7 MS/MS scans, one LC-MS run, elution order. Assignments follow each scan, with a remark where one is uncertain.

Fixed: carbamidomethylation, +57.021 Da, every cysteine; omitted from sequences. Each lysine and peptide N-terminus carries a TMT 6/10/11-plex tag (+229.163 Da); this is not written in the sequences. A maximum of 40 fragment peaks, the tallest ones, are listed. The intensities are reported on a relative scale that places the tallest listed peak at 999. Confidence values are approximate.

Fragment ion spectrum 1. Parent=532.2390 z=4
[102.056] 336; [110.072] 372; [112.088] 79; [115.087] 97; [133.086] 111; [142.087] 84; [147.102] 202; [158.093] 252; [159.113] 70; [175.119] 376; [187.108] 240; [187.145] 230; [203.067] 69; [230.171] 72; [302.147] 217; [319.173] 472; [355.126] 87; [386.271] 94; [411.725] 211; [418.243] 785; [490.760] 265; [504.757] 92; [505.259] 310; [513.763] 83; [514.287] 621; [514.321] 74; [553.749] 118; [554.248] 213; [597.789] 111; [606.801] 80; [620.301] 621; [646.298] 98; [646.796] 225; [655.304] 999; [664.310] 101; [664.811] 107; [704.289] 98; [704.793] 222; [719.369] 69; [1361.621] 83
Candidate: RHS(ph)TEGEEGDVSDVGSR
Est. probability: 0.60
Alternatives: RHST(ph)EGEEGDVSDVGSR (prob. 0.35)
The site of the modification is ambiguous.
Peak annotations (best match):
[102.056] 336 = immonium E; [110.072] 372 = immonium H; [112.088] 79 = immonium R-NH3; [115.087] 97 = ?; [133.086] 111 = ?; [142.087] 84 = ?; [147.102] 202 = ?; [158.093] 252 = y1-NH3; [159.113] 70 = int. VS-CO; [175.119] 376 = y1; [187.108] 240 = int. VS; [187.145] 230 = ?; [203.067] 69 = int. SD; [230.171] 72 = intact tag; [302.147] 217 = y3-NH3; [319.173] 472 = y3; [355.126] 87 = ?; [386.271] 94 = b1; [411.725] 211 = b5-H3PO4++; [418.243] 785 = y4; [490.760] 265 = ?; [504.757] 92 = b7-H3PO4++; [505.259] 310 = ?; [513.763] 83 = ?; [514.287] 621 = ?; [514.321] 74 = ?; [553.749] 118 = b7++; [554.248] 213 = ?; [597.789] 111 = b9-H3PO4++; [606.801] 80 = ?; [620.301] 621 = y6; [646.298] 98 = ?; [646.796] 225 = ?; [655.304] 999 = b10-H3PO4++; [664.310] 101 = ?; [664.811] 107 = ?; [704.289] 98 = b10++; [704.793] 222 = ?; [719.369] 69 = y7; [1361.621] 83 = ?

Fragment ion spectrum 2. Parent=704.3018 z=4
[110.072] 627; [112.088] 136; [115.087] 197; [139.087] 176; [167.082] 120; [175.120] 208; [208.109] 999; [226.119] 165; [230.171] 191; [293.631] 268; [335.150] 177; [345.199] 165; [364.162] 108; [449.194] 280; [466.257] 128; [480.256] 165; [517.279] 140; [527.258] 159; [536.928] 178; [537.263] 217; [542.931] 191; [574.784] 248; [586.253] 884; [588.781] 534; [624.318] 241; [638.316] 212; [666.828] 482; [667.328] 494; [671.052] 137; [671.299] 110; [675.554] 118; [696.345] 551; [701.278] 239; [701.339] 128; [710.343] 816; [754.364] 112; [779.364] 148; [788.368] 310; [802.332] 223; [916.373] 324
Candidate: DSLREEGCVGSSS(ph)PQNTDHNCR
Est. probability: 0.60
Alternatives: DSLREEGCVGS(ph)SSPQNTDHNCR (prob. 0.20); DSLREEGCVGSS(ph)SPQNTDHNCR (prob. 0.15)
The site of the modification is ambiguous.
Peak annotations (best match):
[110.072] 627 = immonium H; [112.088] 136 = immonium R-NH3; [115.087] 197 = ?; [139.087] 176 = ?; [167.082] 120 = ?; [175.120] 208 = y1; [208.109] 999 = ?; [226.119] 165 = int. PQ; [230.171] 191 = intact tag; [293.631] 268 = y4++; [335.150] 177 = y2; [345.199] 165 = b1; [364.162] 108 = ?; [449.194] 280 = y3; [466.257] 128 = ?; [480.256] 165 = b6++; [517.279] 140 = ?; [527.258] 159 = ?; [536.928] 178 = ?; [537.263] 217 = ?; [542.931] 191 = ?; [574.784] 248 = ?; [586.253] 884 = y4; [588.781] 534 = b8++; [624.318] 241 = ?; [638.316] 212 = b9++; [666.828] 482 = b10++; [667.328] 494 = b10++ iso1; [671.052] 137 = ?; [671.299] 110 = ?; [675.554] 118 = ?; [696.345] 551 = ?; [701.278] 239 = y5; [701.339] 128 = b11-H2O++; [710.343] 816 = b11++; [754.364] 112 = ?; [779.364] 148 = ?; [788.368] 310 = b13-H3PO4++; [802.332] 223 = y6; [916.373] 324 = y7

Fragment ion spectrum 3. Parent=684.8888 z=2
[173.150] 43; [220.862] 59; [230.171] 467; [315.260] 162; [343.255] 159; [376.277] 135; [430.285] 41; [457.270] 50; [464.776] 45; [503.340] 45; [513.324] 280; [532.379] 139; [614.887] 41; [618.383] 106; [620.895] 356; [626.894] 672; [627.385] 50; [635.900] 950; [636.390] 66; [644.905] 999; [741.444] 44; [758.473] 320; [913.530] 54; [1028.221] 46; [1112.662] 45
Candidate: IST(ph)PERK
Est. probability: 0.98
Peak annotations:
[173.150] 43 = ?; [220.862] 59 = ?; [230.171] 467 = intact tag; [315.260] 162 = a1; [343.255] 159 = b1; [376.277] 135 = y1; [430.285] 41 = b2; [457.270] 50 = ?; [464.776] 45 = y6-H3PO4++; [503.340] 45 = ?; [513.324] 280 = b3-H3PO4; [532.379] 139 = y2; [614.887] 41 = ?; [618.383] 106 = ?; [620.895] 356 = ?; [626.894] 672 = ?; [627.385] 50 = ?; [635.900] 950 = p-H3PO4++; [636.390] 66 = ?; [644.905] 999 = ?; [741.444] 44 = y4-NH3; [758.473] 320 = y4; [913.530] 54 = ?; [1028.221] 46 = ?; [1112.662] 45 = ?

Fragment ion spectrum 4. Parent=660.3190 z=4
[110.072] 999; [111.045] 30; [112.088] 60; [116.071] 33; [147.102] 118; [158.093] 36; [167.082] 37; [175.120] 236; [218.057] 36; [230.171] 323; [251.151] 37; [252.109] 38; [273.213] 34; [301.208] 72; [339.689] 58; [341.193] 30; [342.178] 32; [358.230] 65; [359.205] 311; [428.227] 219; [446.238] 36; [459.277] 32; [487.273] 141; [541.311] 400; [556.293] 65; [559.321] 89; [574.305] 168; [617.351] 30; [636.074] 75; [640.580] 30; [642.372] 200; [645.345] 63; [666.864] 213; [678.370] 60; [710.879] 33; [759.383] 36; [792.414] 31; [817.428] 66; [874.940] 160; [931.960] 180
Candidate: AGESANTKDSVDDNHLS(ph)PSR
Est. probability: 0.99
Peak annotations:
[110.072] 999 = immonium H; [111.045] 30 = ?; [112.088] 60 = immonium R-NH3; [116.071] 33 = ?; [147.102] 118 = ?; [158.093] 36 = y1-NH3; [167.082] 37 = ?; [175.120] 236 = y1; [218.057] 36 = ?; [230.171] 323 = intact tag; [251.151] 37 = int. HL; [252.109] 38 = int. NH; [273.213] 34 = a1; [301.208] 72 = b1; [339.689] 58 = y6-H3PO4++; [341.193] 30 = y3-H2O; [342.178] 32 = y3-NH3; [358.230] 65 = b2; [359.205] 311 = y3; [428.227] 219 = y4-H3PO4; [446.238] 36 = ?; [459.277] 32 = a3; [487.273] 141 = b3; [541.311] 400 = y5-H3PO4; [556.293] 65 = b4-H2O; [559.321] 89 = ?; [574.305] 168 = b4; [617.351] 30 = a5; [636.074] 75 = ?; [640.580] 30 = ?; [642.372] 200 = ?; [645.345] 63 = b5; [666.864] 213 = b9++; [678.370] 60 = y6-H3PO4; [710.879] 33 = ?; [759.383] 36 = b6; [792.414] 31 = y7-H3PO4; [817.428] 66 = b12++; [874.940] 160 = b13++; [931.960] 180 = b14++

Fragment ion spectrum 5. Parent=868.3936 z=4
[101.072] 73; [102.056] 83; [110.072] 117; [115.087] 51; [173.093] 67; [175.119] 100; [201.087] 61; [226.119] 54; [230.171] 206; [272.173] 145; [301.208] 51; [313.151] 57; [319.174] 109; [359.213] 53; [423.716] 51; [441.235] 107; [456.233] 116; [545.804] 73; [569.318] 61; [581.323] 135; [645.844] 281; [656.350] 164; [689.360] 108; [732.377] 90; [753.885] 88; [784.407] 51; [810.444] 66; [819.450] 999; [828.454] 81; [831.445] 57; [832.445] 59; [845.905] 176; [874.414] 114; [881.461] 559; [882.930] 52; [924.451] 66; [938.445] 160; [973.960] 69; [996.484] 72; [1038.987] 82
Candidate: EMQDKAESES(ph)DGQAEETADPQSLHSGR
Est. probability: 0.95
Alternatives: EMQDKAES(ph)ESDGQAEETADPQSLHSGR (prob. 0.05)
The site of the modification is ambiguous.
Peak annotations (best match):
[101.072] 73 = immonium Q; [102.056] 83 = immonium E; [110.072] 117 = immonium H; [115.087] 51 = ?; [173.093] 67 = int. TA; [175.119] 100 = y1; [201.087] 61 = int. AE; [226.119] 54 = int. PQ; [230.171] 206 = intact tag; [272.173] 145 = ?; [301.208] 51 = ?; [313.151] 57 = int. PQS; [319.174] 109 = y3; [359.213] 53 = b1; [423.716] 51 = ?; [441.235] 107 = y8++; [456.233] 116 = y4; [545.804] 73 = b5++; [569.318] 61 = y5; [581.323] 135 = b6++; [645.844] 281 = b7++; [656.350] 164 = y6; [689.360] 108 = b8++; [732.377] 90 = ?; [753.885] 88 = b9++; [784.407] 51 = y7; [810.444] 66 = ?; [819.450] 999 = ?; [828.454] 81 = ?; [831.445] 57 = ?; [832.445] 59 = ?; [845.905] 176 = b11-H3PO4++; [874.414] 114 = b12-H3PO4++; [881.461] 559 = y8; [882.930] 52 = ?; [924.451] 66 = ?; [938.445] 160 = b13-H3PO4++; [973.960] 69 = b14-H3PO4++; [996.484] 72 = y9; [1038.987] 82 = ?

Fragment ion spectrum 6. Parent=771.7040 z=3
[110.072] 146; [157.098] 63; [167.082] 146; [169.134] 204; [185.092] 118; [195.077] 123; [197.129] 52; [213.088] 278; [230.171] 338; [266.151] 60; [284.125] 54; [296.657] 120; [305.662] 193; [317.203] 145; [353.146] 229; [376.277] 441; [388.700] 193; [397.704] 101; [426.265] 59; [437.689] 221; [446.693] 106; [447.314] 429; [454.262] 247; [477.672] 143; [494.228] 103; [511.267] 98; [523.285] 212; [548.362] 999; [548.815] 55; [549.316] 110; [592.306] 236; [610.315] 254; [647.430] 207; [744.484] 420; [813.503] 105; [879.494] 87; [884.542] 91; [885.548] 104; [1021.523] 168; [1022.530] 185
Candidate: SHSS(ph)PSLNPDAS(ph)PVTAK
Est. probability: 0.55
Alternatives: SHS(ph)SPSLNPDAS(ph)PVTAK (prob. 0.45)
The site of the modification is ambiguous.
Peak annotations (best match):
[110.072] 146 = immonium H; [157.098] 63 = int. PS-CO; [167.082] 146 = int. PS-H2O; [169.134] 204 = int. PV-CO; [185.092] 118 = int. PS; [195.077] 123 = ?; [197.129] 52 = int. PV; [213.088] 278 = int. PD; [230.171] 338 = intact tag; [266.151] 60 = ?; [284.125] 54 = int. PDA; [296.657] 120 = ?; [305.662] 193 = b4-H3PO4++; [317.203] 145 = b1; [353.146] 229 = ?; [376.277] 441 = y1; [388.700] 193 = ?; [397.704] 101 = b6-H3PO4++; [426.265] 59 = a2; [437.689] 221 = b6-H2O++; [446.693] 106 = b6++; [447.314] 429 = y2; [454.262] 247 = b2; [477.672] 143 = ?; [494.228] 103 = b7-H2O++; [511.267] 98 = b8-H3PO4++; [523.285] 212 = b3-H2O; [548.362] 999 = y3; [548.815] 55 = y9-H3PO4++; [549.316] 110 = ?; [592.306] 236 = ?; [610.315] 254 = b4-H3PO4; [647.430] 207 = y4; [744.484] 420 = y5; [813.503] 105 = y6-H3PO4; [879.494] 87 = ?; [884.542] 91 = y7-H3PO4; [885.548] 104 = ?; [1021.523] 168 = b8-H3PO4; [1022.530] 185 = b8-H3PO4 iso1

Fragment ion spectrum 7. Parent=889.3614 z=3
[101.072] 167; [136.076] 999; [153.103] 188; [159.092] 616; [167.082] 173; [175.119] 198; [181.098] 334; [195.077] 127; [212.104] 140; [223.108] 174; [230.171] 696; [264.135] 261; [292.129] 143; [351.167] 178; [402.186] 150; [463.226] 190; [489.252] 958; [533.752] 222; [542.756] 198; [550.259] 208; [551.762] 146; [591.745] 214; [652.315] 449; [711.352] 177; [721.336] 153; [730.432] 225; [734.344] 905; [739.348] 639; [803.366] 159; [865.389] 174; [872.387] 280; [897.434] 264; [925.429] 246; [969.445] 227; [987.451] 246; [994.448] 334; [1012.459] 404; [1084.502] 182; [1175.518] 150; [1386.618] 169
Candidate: GSDYSWSYQT(ph)PPSS(ph)PSSSNSR
Est. probability: 0.98
Peak annotations:
[101.072] 167 = immonium Q; [136.076] 999 = immonium Y; [153.103] 188 = ?; [159.092] 616 = immonium W; [167.082] 173 = ?; [175.119] 198 = y1; [181.098] 334 = ?; [195.077] 127 = ?; [212.104] 140 = ?; [223.108] 174 = ?; [230.171] 696 = intact tag; [264.135] 261 = int. YQ-CO; [292.129] 143 = int. YQ; [351.167] 178 = ?; [402.186] 150 = y8-H3PO4++; [463.226] 190 = y4; [489.252] 958 = b3; [533.752] 222 = ?; [542.756] 198 = y11-H3PO4++; [550.259] 208 = y5; [551.762] 146 = ?; [591.745] 214 = y11++; [652.315] 449 = b4; [711.352] 177 = a5; [721.336] 153 = b5-H2O; [730.432] 225 = ?; [734.344] 905 = y7; [739.348] 639 = b5; [803.366] 159 = y8-H3PO4; [865.389] 174 = ?; [872.387] 280 = ?; [897.434] 264 = a6; [925.429] 246 = b6; [969.445] 227 = ?; [987.451] 246 = y10-H3PO4; [994.448] 334 = b7-H2O; [1012.459] 404 = b7; [1084.502] 182 = y11-H3PO4; [1175.518] 150 = b8; [1386.618] 169 = b10-H3PO4

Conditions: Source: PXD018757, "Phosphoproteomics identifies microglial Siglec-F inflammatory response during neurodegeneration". Source species: Mus musculus. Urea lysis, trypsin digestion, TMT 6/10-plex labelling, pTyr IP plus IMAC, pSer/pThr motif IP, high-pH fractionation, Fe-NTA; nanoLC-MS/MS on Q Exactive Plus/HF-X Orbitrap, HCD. Conditions of this sample: method: TMT labelled, phosphopeptide enrichment, LC-MS/MS. Protease: trypsin. Ion dissociation was performed by HCD.